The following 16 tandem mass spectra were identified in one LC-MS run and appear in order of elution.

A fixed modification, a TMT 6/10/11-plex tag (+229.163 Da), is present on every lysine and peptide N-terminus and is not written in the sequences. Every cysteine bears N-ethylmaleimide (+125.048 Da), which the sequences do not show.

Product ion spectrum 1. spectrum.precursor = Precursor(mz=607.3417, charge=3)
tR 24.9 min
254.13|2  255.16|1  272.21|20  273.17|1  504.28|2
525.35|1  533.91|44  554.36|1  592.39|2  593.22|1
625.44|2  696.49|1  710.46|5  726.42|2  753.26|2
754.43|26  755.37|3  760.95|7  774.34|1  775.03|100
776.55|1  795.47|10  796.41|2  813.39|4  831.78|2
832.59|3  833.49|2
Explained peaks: 775.03 = b13++, 533.91 = y9++, 754.43 = b6, 272.21 = y2, 795.47 = y7-H2O, 710.46 = b12++, 813.39 = y7, 755.37 = b6 M+1, 504.28 = b8++, 625.44 = b5, 726.42 = a6, 796.41 = y7-H2O M+1
Best match: GGPLAEPRPLMAEPR (90%)

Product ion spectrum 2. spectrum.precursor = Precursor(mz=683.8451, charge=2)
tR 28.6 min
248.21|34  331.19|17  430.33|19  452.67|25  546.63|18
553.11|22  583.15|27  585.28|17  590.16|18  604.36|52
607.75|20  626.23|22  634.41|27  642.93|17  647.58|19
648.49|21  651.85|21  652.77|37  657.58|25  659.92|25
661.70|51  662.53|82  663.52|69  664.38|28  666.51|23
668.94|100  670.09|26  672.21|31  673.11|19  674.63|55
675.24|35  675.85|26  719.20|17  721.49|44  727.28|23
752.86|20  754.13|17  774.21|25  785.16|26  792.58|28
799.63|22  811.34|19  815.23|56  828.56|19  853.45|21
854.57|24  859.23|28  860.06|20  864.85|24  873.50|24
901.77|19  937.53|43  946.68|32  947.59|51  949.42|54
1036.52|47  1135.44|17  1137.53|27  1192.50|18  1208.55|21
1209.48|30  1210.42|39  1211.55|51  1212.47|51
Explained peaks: 674.63 = p-H2O++, 949.42 = b5, 1036.52 = y7, 721.49 = b4, 937.53 = y6, 774.21 = y5, 430.33 = b2, 1192.50 = b7, 331.19 = b1, 1135.44 = b6
Best match: TVYQCWGR (90%)

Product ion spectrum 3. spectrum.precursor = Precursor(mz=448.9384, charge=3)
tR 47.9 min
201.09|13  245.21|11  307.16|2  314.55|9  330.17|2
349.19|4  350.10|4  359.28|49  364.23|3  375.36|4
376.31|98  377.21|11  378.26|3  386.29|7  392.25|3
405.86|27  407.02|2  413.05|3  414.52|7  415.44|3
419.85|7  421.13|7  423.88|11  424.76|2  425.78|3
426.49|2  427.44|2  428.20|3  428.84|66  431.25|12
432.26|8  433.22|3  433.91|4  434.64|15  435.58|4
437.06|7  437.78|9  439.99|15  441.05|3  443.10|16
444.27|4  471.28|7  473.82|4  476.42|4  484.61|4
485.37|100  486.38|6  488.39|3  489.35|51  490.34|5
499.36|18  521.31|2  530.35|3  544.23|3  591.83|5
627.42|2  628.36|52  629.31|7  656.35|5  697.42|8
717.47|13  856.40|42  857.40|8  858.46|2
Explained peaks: 485.37 = b6++, 376.31 = y1, 428.84 = b5++, 628.36 = b4, 489.35 = y2, 359.28 = y3++ or y1-NH3, 856.40 = b5, 499.36 = b3, 443.10 = p-H2O+++, 717.47 = y3, 245.21 = y2++, 377.21 = y1 M+1, 423.88 = y4++, 314.55 = b4++, 857.40 = b5 M+1, 629.31 = b4 M+1, 386.29 = b2, 490.34 = y2 M+1
Best match: GVIECLK (99%)

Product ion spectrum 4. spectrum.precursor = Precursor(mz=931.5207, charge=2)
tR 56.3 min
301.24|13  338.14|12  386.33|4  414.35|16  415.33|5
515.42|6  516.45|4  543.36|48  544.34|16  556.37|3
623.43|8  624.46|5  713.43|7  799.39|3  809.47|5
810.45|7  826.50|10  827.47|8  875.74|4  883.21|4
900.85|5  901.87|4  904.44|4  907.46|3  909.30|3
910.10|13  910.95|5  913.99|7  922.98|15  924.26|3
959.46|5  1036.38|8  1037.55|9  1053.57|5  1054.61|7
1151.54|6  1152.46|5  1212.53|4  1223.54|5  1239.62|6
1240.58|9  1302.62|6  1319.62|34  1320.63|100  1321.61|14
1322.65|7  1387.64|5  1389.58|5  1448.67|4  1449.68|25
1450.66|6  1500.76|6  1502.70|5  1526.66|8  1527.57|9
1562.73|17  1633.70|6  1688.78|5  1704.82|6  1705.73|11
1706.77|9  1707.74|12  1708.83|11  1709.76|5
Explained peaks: 543.36 = b3, 1319.62 = y12, 544.34 = b3 M+1, 414.35 = b2, 301.24 = b1, 826.50 = b6, 623.43 = y5, 1239.62 = b10, 1302.62 = y12-NH3, 515.42 = a3, 415.33 = b2 M+1, 1053.57 = b8, 809.47 = y7, 1448.67 = y13, 386.33 = a2
Best match: ALEPSVVQGEFITSR (90%)

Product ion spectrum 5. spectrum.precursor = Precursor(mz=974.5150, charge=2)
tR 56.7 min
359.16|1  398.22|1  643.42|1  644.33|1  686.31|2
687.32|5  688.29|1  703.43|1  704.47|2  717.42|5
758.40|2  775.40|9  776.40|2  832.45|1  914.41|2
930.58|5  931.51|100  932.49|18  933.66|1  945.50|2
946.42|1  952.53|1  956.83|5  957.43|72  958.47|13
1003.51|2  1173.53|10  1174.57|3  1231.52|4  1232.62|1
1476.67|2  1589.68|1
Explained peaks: 1173.53 = y9, 775.40 = b5, 717.42 = y3, 1231.52 = b11, 1174.57 = y9 M+1, 686.31 = y11-H2O++, 776.40 = b5 M+1, 945.50 = b7, 1232.62 = b11 M+1
Best match: EISTDGLGGGDCLK (90%)

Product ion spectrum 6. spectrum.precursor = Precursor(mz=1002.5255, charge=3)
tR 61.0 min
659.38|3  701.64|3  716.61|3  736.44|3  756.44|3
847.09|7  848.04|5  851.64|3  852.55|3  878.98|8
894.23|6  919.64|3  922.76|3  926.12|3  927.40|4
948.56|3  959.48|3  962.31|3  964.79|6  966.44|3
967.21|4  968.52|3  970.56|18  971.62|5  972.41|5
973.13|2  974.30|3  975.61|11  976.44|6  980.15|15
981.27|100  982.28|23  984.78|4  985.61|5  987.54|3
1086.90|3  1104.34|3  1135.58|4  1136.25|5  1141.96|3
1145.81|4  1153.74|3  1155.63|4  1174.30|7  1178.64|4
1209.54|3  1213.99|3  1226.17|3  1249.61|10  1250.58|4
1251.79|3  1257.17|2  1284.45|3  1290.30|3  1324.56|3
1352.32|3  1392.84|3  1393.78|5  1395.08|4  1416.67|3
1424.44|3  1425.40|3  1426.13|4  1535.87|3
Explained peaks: 1249.61 = y9 or b18-H2O++, 878.98 = b11++, 1174.30 = y16++, 964.79 = y6, 1145.81 = y15++, 1155.63 = b8, 852.55 = y11++, 659.38 = b4, 736.44 = y4, 851.64 = y5, 926.12 = y12++
Best match: QATEGPCNM(+15.99)PKPGMLDFVNK (99%)

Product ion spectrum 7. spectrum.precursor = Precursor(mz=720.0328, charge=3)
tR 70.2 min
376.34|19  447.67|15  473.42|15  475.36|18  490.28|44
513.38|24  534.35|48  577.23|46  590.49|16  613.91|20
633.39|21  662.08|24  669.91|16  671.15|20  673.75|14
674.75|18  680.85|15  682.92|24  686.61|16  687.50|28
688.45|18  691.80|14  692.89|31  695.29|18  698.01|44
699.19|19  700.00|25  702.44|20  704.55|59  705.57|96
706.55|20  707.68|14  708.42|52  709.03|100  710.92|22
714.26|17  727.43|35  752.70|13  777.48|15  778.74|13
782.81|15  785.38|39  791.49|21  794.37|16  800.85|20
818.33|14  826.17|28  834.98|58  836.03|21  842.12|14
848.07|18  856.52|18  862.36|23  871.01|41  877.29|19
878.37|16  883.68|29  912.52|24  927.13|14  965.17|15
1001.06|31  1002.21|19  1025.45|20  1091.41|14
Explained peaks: 705.57 = y12++ or y6, 834.98 = b13++, 577.23 = y5, 490.28 = y4, 727.43 = b11++, 883.68 = b14++, 912.52 = b6, 791.49 = b12++, 613.91 = b9++, 671.15 = b10++, 1025.45 = b7, 714.26 = p-H2O+++, 818.33 = y7, 927.13 = b15++
Best match: DVFASYLNSNIQSPSMR (90%)

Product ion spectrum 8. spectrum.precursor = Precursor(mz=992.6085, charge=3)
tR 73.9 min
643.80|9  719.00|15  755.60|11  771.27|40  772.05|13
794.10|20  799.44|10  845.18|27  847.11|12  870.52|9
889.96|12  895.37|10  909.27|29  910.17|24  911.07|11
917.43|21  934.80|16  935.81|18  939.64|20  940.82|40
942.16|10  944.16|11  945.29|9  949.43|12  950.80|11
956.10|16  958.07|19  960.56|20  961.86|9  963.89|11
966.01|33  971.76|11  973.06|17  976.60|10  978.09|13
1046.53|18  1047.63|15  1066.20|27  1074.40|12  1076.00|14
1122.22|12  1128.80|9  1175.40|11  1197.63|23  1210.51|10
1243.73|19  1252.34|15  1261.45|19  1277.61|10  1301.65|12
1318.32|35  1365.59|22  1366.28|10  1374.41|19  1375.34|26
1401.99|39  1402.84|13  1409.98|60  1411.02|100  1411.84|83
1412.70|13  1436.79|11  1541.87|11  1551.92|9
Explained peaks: 771.27 = b9++, 966.01 = b12++, 909.27 = b11++, 939.64 = b6, 1046.53 = y5, 1047.63 = y5 M+1, 1122.22 = b15++
Best match: LIQLNQEKDFEIAELKK (90%)

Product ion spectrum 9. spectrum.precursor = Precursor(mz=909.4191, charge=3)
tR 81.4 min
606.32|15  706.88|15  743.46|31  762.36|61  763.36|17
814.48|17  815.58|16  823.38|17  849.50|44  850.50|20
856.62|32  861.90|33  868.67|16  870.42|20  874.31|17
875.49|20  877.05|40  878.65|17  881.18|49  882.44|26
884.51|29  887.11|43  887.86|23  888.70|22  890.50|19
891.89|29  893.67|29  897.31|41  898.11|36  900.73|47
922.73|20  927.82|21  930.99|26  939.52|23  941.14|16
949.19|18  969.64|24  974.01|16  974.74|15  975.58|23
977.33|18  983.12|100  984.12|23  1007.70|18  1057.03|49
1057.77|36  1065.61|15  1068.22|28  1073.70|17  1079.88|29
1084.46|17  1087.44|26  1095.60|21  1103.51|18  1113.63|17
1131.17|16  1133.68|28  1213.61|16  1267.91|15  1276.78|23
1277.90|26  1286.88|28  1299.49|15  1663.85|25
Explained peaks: 983.12 = b16++, 762.36 = y5, 849.50 = y6, 856.62 = b6, 743.46 = b5, 1276.78 = b20++, 939.52 = b15++, 875.49 = b14++, 850.50 = y6 M+1, 977.33 = y7, 763.36 = y5 M+1, 1084.46 = b7, 974.01 = b16-H2O++, 606.32 = y9++
Best match: DAEVVLCGGTESM(+15.99)SQSPYCVR (90%)

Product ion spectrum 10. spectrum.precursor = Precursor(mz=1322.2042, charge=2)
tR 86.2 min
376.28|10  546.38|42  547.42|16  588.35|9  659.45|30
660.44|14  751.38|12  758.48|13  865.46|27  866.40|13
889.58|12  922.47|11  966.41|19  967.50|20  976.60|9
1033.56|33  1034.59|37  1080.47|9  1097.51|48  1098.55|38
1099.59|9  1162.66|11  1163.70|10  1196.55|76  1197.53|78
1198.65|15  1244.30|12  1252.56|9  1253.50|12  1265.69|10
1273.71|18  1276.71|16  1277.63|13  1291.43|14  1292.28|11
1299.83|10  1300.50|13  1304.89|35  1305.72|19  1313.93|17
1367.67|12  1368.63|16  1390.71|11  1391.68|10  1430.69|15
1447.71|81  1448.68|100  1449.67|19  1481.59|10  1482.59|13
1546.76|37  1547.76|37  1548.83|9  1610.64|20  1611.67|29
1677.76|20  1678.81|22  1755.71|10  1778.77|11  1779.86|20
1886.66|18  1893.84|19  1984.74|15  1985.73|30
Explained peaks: 1447.71 = y12, 1196.55 = b9, 1097.51 = b8, 546.38 = y3, 1098.55 = b8 M+1, 1547.76 = y13 M+1, 1546.76 = y13, 1033.56 = y8, 659.45 = y4, 865.46 = b6, 1678.81 = y14 M+1, 1610.64 = b13, 1677.76 = y14, 966.41 = b7, 1276.71 = y10, 547.42 = y3 M+1, 1430.69 = y12-NH3, 1984.74 = b17, 660.44 = y4 M+1, 758.48 = y5, 1277.63 = y10 M+1, 866.40 = b6 M+1, 1367.67 = b11, 1253.50 = b10, 889.58 = y6, 751.38 = b5, 1390.71 = y11, 1162.66 = y9, 1778.77 = y15, 1391.68 = y11 M+1, 376.28 = y1, 1163.70 = y9 M+1, 1481.59 = b12, 588.35 = b4, 1080.47 = b8-NH3, 976.60 = y7
Best match: LTGSYNTMVGNNEGSMVLGLK (99%)

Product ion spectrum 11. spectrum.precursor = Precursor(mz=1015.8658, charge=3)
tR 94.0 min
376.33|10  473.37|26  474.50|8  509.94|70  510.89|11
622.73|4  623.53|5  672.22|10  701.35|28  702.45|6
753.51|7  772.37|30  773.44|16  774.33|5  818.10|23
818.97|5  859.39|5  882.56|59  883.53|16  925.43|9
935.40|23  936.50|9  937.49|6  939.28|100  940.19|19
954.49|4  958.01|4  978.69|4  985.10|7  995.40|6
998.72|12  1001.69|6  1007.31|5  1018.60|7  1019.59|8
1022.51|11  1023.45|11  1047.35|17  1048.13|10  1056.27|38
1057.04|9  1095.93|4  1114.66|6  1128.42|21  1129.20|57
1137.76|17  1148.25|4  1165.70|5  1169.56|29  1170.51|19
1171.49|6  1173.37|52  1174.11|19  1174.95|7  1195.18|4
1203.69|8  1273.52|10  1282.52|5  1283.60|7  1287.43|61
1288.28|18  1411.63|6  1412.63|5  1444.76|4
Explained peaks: 939.28 = b12++, 509.94 = b5++, 1287.43 = b17++, 882.56 = b11++, 1173.37 = b16++, 1056.27 = b14++, 772.37 = y4, 1169.56 = y7, 701.35 = y3, 473.37 = y2, 818.10 = b10++, 935.40 = y5, 1170.51 = y7 M+1, 1137.76 = b15++, 773.44 = y4 M+1, 1022.51 = y6, 376.33 = y1, 936.50 = y5 M+1, 474.50 = y2 M+1, 753.51 = b9++, 1018.60 = b5, 702.45 = y3 M+1, 1411.63 = y9, 1412.63 = y9 M+1, 1282.52 = y8
Best match: MQKGDPQVYEELFSYACPK (99%)

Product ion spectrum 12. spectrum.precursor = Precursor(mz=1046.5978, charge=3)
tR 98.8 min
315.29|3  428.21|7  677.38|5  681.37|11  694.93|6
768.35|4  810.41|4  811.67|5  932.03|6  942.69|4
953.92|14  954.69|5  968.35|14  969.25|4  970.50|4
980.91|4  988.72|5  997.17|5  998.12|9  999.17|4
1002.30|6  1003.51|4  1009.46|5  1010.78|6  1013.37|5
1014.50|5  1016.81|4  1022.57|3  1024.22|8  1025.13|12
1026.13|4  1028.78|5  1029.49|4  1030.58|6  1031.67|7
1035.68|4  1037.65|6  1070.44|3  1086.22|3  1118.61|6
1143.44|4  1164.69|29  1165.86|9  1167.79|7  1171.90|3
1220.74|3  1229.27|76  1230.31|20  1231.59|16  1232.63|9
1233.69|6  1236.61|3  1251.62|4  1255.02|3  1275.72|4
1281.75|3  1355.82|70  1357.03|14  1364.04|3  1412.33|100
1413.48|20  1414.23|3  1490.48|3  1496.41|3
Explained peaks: 1412.33 = b22++, 1229.27 = b18++, 1355.82 = b21++, 1164.69 = b17++, 1231.59 = b9, 953.92 = y16++, 681.37 = y7, 1232.63 = b9 M+1, 1167.79 = y9, 428.21 = y4, 1118.61 = b8, 1010.78 = y17++, 810.41 = y8, 1496.41 = b24++, 315.29 = y3
Best match: ATFLQISQIPQENSAIKEPGVLPAQ (90%)

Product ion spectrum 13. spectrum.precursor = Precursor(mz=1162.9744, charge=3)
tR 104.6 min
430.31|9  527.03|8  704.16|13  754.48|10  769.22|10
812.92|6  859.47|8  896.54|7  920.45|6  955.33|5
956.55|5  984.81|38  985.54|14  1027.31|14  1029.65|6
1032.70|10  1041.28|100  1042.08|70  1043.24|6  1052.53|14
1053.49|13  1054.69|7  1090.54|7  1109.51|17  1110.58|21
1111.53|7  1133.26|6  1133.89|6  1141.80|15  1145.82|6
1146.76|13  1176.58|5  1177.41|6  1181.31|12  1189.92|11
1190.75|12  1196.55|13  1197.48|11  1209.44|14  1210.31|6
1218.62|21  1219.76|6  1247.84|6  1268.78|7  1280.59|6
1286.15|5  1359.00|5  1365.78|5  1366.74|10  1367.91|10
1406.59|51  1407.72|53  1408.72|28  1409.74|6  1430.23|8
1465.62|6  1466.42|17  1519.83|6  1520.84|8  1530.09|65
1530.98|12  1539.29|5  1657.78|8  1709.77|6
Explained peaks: 1041.28 = b18++, 1407.72 = y15 M+1, 1406.59 = y15, 984.81 = b17++, 1218.62 = b22++, 1109.51 = y12, 1052.53 = y11, 704.16 = y15++, 1196.55 = y13, 1197.48 = y13 M+1, 1189.92 = b21++, 1366.74 = b11, 1032.70 = y21++, 754.48 = b5, 1367.91 = b11 M+1, 769.22 = b13++, 430.31 = y4, 1430.23 = b27++, 527.03 = y11++, 896.54 = b7, 1247.84 = y25++, 955.33 = y10, 1365.78 = b25++
Best match: VRGPDAAPFLLGLSTNELPLSGPPTGAAQPSAR (99%)

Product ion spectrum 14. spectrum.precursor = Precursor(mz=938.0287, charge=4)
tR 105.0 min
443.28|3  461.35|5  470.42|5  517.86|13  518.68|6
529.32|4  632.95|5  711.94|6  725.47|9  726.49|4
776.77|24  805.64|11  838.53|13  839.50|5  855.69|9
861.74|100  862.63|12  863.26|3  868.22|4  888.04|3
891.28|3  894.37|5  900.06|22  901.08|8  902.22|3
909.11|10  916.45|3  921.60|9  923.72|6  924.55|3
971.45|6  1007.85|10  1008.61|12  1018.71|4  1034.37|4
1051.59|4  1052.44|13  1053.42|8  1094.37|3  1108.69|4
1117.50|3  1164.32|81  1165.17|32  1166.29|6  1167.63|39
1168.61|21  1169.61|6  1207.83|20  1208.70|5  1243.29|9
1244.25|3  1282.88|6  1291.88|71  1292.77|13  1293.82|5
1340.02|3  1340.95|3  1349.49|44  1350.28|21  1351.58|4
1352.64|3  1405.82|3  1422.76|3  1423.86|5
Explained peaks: 861.74 = y20+++, 1164.32 = y17++, 1291.88 = y20++, 1349.49 = y21++, 1167.63 = b9, 776.77 = y17+++, 900.06 = y21+++, 1168.61 = b9 M+1, 1207.83 = y18++, 838.53 = b6, 1052.44 = b8, 805.64 = y18+++, 1007.85 = y14++, 725.47 = b5, 921.60 = b7-H2O, 1243.29 = y19++, 1053.42 = b8 M+1, 1423.86 = b25++, 839.50 = b6 M+1, 726.49 = b5 M+1, 1051.59 = y15++, 529.32 = b3, 1422.76 = b12, 916.45 = b16++
Best match: ADLPVITIDPASPQSPESVDLVNEELKGK (90%)

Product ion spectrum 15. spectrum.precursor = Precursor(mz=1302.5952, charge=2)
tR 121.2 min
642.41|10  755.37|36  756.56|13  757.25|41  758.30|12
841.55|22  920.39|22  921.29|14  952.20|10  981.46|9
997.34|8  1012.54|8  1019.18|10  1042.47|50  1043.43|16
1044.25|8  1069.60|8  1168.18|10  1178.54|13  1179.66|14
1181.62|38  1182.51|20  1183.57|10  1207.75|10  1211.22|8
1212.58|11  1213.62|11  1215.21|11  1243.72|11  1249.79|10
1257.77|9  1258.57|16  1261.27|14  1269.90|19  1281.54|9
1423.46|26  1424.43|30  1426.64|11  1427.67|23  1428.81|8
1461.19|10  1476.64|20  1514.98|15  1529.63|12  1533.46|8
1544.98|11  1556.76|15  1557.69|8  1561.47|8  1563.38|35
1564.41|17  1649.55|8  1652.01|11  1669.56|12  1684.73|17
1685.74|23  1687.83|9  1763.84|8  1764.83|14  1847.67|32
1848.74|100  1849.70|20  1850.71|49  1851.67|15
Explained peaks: 757.25 = y6, 1181.62 = b8, 755.37 = b4, 1847.67 = b13, 1423.46 = y11, 920.39 = y7, 1849.70 = y15, 1182.51 = b8 M+1, 1684.73 = b12, 921.29 = y7 M+1, 756.56 = b4 M+1, 1178.54 = y9, 758.30 = y6 M+1, 1426.64 = b10, 642.41 = b3, 981.46 = b6
Best match: ACLLPETVNMEEYPYDAEY (90%)

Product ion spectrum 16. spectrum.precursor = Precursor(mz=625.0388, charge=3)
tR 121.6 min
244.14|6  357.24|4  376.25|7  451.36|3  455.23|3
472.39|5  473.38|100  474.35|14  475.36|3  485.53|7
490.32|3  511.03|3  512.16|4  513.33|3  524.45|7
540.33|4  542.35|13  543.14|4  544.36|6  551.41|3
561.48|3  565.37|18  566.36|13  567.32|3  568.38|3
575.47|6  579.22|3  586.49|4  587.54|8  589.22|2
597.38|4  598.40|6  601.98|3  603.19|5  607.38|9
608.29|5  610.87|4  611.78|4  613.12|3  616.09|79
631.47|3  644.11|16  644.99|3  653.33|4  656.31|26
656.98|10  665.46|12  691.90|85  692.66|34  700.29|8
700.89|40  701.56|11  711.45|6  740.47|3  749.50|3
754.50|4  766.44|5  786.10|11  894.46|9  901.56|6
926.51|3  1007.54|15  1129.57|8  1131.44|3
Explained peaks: 473.38 = y2, 691.90 = b10-H2O++, 700.89 = b10++, 656.31 = b9-H2O++, 565.37 = b7++, 474.35 = y2 M+1, 665.46 = b9++, 1129.57 = b7, 376.25 = y1, 901.56 = b6, 544.36 = y3, 754.50 = b5, 451.36 = b6++, 631.47 = y4, 749.50 = b11++
Best match: IGLIQFCLSAPK (99%)

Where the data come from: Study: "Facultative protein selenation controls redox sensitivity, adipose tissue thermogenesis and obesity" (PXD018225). Taxon: Mus musculus. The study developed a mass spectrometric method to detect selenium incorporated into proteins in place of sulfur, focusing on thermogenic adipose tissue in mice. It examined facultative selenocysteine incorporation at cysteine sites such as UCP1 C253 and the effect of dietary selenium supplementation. Enzymatic digestion was performed using trypsin. How were the spectra acquired? On LTQ Orbitrap Velos, using CID. Fragment tolerance: 0.5 m/z.